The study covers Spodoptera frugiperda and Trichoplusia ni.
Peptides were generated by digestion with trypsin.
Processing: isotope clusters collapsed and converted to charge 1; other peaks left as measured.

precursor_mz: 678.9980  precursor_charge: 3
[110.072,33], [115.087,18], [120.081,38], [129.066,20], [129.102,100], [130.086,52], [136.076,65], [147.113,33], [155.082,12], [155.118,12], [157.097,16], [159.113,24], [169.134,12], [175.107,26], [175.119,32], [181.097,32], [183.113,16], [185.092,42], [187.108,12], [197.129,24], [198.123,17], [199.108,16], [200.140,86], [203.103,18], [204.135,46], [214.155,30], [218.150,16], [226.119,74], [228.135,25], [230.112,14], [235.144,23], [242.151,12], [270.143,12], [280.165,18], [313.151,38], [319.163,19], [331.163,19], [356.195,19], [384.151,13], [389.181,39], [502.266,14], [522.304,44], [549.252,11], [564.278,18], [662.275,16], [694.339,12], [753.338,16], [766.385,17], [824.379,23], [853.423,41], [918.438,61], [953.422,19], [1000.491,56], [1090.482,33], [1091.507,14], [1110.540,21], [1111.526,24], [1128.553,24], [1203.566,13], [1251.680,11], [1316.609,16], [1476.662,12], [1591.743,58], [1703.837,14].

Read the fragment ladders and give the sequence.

Taking the precursor at m/z 678.9980 with its charge of 3+, we get a neutral mass of 2033.972 Da.

y ions: C-terminus first, starting mass water plus a proton (19.018):
y1 147.113: +128.095 = K
y2 204.135: +57.022 = G
y3 319.163: +115.028 = D
y5 549.252: +230.089 = perhaps E + T, or M + V (order unknown)
y7 753.338: +204.086 = perhaps F + G (order unknown)
y8 824.379: +71.041 = A
y9 953.422: +129.043 = E
y10 1090.482: +137.060 = H
y11 1203.566: +113.084 = L/I
y 1591.743: +388.177 = unidentified residues
Difference between MH+ and the last y ion: 443.24 = unidentified residues

b ions: N-terminus first, starting mass one proton (1.007):
b2 203.103: +202.096 = perhaps A + M, or T + T (order unknown)
b3 331.163: +128.060 = Q

Across the two ladders, b 331.163 to the complement of y 1591.743: 113.08 = L/I

These steps get as far as <gap 202.096>QL<gap 388.177>LHEA<gap 204.086><gap 230.089>DGK, leaving the gaps open. L = Leu or Ile.

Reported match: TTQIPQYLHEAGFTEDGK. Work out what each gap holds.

202.096: TT, 202.095 by calculation
388.177: PQY, 388.175 by calculation
204.086: GF, 204.090 by calculation
230.089: TE, 230.090 by calculation
Its calculated mass is 2033.969 Da, and the precursor gives 2033.972.

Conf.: very strong
Assignments: 147.113 (y1), 204.135 (y2), 319.163 (y3), 549.252 (y5), 753.338 (y7), 824.379 (y8), 953.422 (y9), 1090.482 (y10), 1203.566 (y11), 1591.743 (y14), 203.103 (b2), 331.163 (b3), 129.102 (y1-H2O), 130.086 (y1-NH3), 187.108 (y2-NH3), 185.092 (b2-H2O), 313.151 (b3-H2O), 175.107 (a2), 389.181 (internal-PQY), 502.266 (internal-IPQY), 110.072 (immonium H), 120.081 (immonium F), 136.076 (immonium Y)